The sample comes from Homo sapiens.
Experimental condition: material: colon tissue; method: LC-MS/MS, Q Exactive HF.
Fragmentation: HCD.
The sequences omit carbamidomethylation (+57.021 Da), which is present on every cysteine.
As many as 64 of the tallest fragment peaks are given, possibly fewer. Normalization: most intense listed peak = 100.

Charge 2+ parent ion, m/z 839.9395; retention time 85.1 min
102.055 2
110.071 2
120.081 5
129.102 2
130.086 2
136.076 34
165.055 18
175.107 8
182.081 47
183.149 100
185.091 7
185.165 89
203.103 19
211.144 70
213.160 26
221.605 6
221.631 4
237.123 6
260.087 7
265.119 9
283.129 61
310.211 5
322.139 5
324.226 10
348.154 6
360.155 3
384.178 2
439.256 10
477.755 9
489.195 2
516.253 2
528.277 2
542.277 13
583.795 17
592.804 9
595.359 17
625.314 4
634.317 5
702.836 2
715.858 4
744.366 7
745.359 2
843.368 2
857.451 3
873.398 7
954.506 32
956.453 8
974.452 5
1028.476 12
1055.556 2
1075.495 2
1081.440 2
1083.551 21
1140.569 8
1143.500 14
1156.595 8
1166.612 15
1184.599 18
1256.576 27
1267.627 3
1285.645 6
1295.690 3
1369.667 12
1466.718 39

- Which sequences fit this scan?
  LVPLLDRPFDETTY
Match probability: 99%

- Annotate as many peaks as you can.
  183.149: int(PL-CO), 185.165: a2, 211.144: int(PL), 283.129: y2, 182.081: y1, 1466.718: y12, 136.076: imm. Y, 1256.576: y10, 213.160: b2, 203.103: int(TT), 595.359: int(PLLDR), 1143.500: y9, 1369.667: y11, 1028.476: y8, 439.256: int(PLLD), 324.226: int(PLL), 265.119: y2-H2O, 175.107: int(TT-CO), 185.091: int(TT-H2O), 120.081: imm. F, 310.211: b3, 360.155: int(PFD), 1295.690: b11, 489.195: int(PFDE), 102.055: imm. E, 516.253: int(DRPF), 384.178: y3

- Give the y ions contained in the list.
  y1, y2, y3, y8, y9, y10, y11 and y12.

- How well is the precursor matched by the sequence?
  m/z calculated: 839.9380. Resulting error: +1.8 ppm.

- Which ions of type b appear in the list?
  b2, b3 and b11.